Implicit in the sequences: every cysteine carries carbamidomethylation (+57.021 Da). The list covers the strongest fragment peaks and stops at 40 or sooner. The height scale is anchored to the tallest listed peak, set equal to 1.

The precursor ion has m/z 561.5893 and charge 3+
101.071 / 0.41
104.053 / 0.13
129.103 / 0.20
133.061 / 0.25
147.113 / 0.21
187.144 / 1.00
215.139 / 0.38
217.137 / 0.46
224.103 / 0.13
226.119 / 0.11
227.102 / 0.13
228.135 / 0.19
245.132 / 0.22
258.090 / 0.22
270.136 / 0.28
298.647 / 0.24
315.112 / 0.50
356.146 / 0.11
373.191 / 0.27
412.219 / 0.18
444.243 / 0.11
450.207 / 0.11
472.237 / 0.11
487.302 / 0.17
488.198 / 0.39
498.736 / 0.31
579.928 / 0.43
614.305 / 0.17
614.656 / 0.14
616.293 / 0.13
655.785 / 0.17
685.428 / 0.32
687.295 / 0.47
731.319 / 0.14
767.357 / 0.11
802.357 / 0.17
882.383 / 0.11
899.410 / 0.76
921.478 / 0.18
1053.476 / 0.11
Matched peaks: y1 at 133.061, y4 at 488.198, y5 at 616.293, y6 at 731.319, y7 at 802.357, y8 at 899.410, y8++ at 450.207, y9++ at 498.736, y10 at 1053.476, y12++ at 655.785, b2 at 245.132, b3 at 373.191, b6 at 687.295, y8-NH3 at 882.383, y14-H2O++ at 767.357, a2 at 217.137, QP internal at 226.119, PE internal at 227.102, PC internal at 258.090, PCG internal at 315.112, PEE internal at 356.146, PADK internal at 412.219, imm Q at 101.071, imm M at 104.053
Likeliest peptide: MLQPCGPPADKPEEN
Assignment confidence: 99%
Also possible: nothing close
Modifications: only the fixed ones; Calculated monoisotopic mass: 1681.7440 Da; Mass error: +1.2 ppm; Intensity explained: 58%; Protein: Splicing factor 3B subunit 5 (SF3B5, Q9BWJ5); Position in protein: 72-86; Species: Homo sapiens; Observed mass: 1681.746 Da; Order not shown by the fragments: M1-L2, P4-C5, P12-E14

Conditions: This one is from Homo sapiens. Conditions of this sample: material: colorectal tissue, microdissected cells (FFPE); clinical group: cancer. Ion dissociation was performed by HCD.